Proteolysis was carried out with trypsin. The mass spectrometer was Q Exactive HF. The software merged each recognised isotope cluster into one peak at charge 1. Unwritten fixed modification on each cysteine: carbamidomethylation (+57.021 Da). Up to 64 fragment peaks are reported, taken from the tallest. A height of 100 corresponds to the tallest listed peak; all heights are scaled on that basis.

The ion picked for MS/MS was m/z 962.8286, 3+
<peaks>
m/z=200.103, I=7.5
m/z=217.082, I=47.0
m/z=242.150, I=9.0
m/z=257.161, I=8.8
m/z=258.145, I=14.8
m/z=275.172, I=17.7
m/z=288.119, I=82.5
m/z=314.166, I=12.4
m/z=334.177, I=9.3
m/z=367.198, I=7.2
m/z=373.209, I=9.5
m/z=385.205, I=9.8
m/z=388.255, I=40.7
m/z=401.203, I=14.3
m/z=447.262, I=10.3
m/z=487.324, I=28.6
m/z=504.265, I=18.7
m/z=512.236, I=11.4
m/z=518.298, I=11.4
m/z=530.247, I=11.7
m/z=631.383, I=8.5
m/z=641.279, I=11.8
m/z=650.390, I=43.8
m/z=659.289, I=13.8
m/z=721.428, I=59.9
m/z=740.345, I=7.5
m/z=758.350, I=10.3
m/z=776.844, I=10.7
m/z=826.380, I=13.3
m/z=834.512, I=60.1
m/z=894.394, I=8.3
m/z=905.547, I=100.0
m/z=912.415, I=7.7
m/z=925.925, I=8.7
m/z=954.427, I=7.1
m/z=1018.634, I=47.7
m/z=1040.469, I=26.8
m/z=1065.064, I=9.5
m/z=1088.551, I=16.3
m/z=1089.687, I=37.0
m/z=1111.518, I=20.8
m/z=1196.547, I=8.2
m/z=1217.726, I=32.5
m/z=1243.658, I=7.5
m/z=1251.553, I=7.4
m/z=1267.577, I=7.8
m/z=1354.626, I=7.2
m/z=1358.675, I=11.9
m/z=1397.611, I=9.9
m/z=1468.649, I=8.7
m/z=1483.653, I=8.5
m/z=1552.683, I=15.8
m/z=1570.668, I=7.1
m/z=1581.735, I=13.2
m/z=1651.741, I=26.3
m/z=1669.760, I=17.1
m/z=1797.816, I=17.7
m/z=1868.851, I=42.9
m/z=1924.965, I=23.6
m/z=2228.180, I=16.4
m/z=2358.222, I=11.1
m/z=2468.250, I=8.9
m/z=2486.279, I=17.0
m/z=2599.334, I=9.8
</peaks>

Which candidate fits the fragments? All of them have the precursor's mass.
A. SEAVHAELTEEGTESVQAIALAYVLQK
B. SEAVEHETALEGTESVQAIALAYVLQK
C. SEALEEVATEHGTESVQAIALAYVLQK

Select C (SEALEEVATEHGTESVQAIALAYVLQK).

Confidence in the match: near certain
Peak labels: 905.55 = y(8); 288.12 = b(3); 834.51 = y(7); 721.43 = y(6); 1018.63 = y(9); 217.08 = b(2); 650.39 = y(5); 1868.85 = b(18); 388.26 = y(3); 1217.73 = y(11); 487.32 = y(4); 1651.74 = b(16)-H2O; 1797.82 = b(17); 275.17 = y(2); 1669.76 = b(16); 2486.28 = y(23); 2228.18 = y(21); 1552.68 = b(15)-H2O; 258.15 = y(2)-NH3; 401.20 = b(4); 659.29 = b(6); 826.38 = b(16)-H2O++; 641.28 = b(6)-H2O; 530.25 = b(5); 512.24 = b(5)-H2O; 776.84 = b(15)-H2O++; 447.26 = int. LAYV; 758.35 = b(7); 2599.33 = y(24); 1065.06 = y(20)++; 373.21 = a(4); 334.18 = int. AYV; 242.15 = int. LQ; 2468.25 = y(23)-H2O; 257.16 = y(2)-H2O; 925.93 = b(18)-H2O++; 1483.65 = b(14); 1196.55 = b(11); 740.35 = b(7)-H2O; 200.10 = int. QA; 1243.66 = y(23)++; 1354.63 = b(13); 1570.67 = b(15)